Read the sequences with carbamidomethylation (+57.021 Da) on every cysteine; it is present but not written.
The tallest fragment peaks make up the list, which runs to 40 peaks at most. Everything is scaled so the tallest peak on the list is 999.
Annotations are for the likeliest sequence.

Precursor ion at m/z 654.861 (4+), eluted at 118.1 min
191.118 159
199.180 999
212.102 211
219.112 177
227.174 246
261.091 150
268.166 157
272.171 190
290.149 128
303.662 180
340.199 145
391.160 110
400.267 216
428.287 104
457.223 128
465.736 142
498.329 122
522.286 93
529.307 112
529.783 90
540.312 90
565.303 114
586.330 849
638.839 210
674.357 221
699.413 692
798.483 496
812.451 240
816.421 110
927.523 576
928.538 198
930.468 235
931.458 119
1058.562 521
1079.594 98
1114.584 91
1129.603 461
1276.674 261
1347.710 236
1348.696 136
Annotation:
mz,ion
272.171,y2
400.267,y3
529.307,y4
586.330,y5
699.413,y6
798.483,y7
927.523,y8
1058.562,y9
529.783,y9++
1129.603,y10
565.303,y10++
1276.674,y11
638.839,y11++
1347.710,y12
674.357,y12++
227.174,b2
199.180,a2
191.118,AF-CO internal
212.102,PN internal
219.112,AF internal
261.091,ME internal
290.149,AFA internal
340.199,PNK internal
391.160,FEN internal
540.312,PNKTV internal
Top candidate: LLPNKTVFENIAFAMEVIGEKPR (0.99)
Formula: C120H194N30O33S; Matched intensity: 78%; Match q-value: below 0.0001; Protein's organism: Streptococcus mutans; Measured neutral mass: 2615.415 Da

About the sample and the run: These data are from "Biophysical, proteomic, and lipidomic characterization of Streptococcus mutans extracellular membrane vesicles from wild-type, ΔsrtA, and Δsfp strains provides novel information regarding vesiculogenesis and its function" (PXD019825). Organism of origin: Streptococcus mutans serotype C. Conditions of this sample: material: cytoplasmic membrane; medium: Terleckyj defined medium; genotype: wild type. Digestion was done with trypsin. Measured on Q Exactive HF.